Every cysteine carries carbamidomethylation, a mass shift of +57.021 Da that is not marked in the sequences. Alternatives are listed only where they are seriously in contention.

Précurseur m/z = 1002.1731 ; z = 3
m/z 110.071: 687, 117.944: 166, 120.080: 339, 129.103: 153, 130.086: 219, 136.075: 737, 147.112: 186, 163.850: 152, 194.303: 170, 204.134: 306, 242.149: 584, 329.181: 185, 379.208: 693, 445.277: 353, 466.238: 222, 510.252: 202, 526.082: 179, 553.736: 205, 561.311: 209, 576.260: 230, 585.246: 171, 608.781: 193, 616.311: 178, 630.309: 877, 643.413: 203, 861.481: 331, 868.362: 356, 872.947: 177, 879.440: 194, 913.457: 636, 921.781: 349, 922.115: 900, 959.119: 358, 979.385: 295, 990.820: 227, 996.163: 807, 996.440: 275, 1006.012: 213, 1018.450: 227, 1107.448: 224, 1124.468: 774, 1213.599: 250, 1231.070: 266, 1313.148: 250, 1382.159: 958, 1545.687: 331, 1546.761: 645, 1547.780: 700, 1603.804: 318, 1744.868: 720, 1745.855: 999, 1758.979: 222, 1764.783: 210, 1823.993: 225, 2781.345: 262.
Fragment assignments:
147.112  y1 +K
445.277  y4 +GQL
643.413  y6 +VV
861.481  y8 +SM
1744.868  y16
872.947  y16²⁺
1313.148  y24²⁺
242.149  b2 +IQ
379.208  b3 +H
466.238  b4 +S
630.309  b11²⁺
129.103  y1-H2O
130.086  y1-NH3
561.311  b5-H2O
996.163  prec-NH3³⁺
110.071  immonium H
What it could be:
#1 IQHSITAQDHQPTPDSCIISMVVGQLK selected as M+1 (90%)
Calculated monoisotopic mass: 3002.4954 Da
Explained intensity: 33%
Bond coverage: 8 of 26
Protein match: Nuclear transport factor 2 (NUTF2, P61970)
Organism: Homo sapiens

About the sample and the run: Sample origin: Homo sapiens. enzyme=trypsin. Fragment ions were generated by HCD.